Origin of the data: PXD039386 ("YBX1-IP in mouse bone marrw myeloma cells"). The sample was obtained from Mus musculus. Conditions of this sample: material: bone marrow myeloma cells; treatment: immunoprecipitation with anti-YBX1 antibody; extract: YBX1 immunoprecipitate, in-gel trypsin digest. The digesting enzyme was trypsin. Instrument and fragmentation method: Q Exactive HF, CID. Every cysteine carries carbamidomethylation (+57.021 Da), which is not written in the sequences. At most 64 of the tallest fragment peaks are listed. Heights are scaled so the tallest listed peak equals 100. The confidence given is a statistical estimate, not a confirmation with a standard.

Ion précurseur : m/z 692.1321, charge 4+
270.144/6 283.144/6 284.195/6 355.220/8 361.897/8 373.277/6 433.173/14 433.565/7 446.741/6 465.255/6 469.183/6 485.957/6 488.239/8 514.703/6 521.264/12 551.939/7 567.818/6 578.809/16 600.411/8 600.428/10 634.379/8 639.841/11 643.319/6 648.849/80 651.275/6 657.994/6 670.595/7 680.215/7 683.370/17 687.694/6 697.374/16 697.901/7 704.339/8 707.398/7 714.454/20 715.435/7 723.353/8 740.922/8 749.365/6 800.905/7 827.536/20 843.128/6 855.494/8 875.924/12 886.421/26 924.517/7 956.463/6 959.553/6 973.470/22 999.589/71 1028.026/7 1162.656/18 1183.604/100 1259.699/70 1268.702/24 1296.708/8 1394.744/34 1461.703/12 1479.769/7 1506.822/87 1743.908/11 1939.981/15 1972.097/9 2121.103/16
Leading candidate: YTHHPLHSPLLPLPYGDINLNLLK - 99%
PTMs: none; Calculated monoisotopic mass: 2764.5065 Da; Bond coverage: 13 of 23; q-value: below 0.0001; Organism: Mus musculus; Precursor neutral mass: 2764.499 Da
Matched peaks:
270.144/6[?] 283.144/6[?] 284.195/6[?] 355.220/8[?] 361.897/8[?] 373.277/6[y3] 433.173/14[int PYGD] 433.565/7[?] 446.741/6[?] 465.255/6[b12^3] 469.183/6[?] 485.957/6[?] 488.239/8[?] 514.703/6[?] 521.264/12[?] 551.939/7[?] 567.818/6[?] 578.809/16[?] 600.411/8[y5] 600.428/10[?] 634.379/8[?] 639.841/11[b11-H2O^2] 643.319/6[?] 648.849/80[b11^2] 651.275/6[?] 657.994/6[?] 670.595/7[?] 680.215/7[?] 683.370/17[?] 687.694/6[?] 697.374/16[b12^2] 697.901/7[?] 704.339/8[?] 707.398/7[?] 714.454/20[y6] 715.435/7[?] 723.353/8[?] 740.922/8[?] 749.365/6[b6] 800.905/7[?] 827.536/20[y7] 843.128/6[?] 855.494/8[?] 875.924/12[?] 886.421/26[b7] 924.517/7[?] 956.463/6[?] 959.553/6[?] 973.470/22[b8] 999.589/71[y9] 1028.026/7[?] 1162.656/18[y10] 1183.604/100[b10] 1259.699/70[y11] 1268.702/24[a11] 1296.708/8[b11] 1394.744/34[?] 1461.703/12[?] 1479.769/7[?] 1506.822/87[b13] 1743.908/11[?] 1939.981/15[?] 1972.097/9[?] 2121.103/16[?]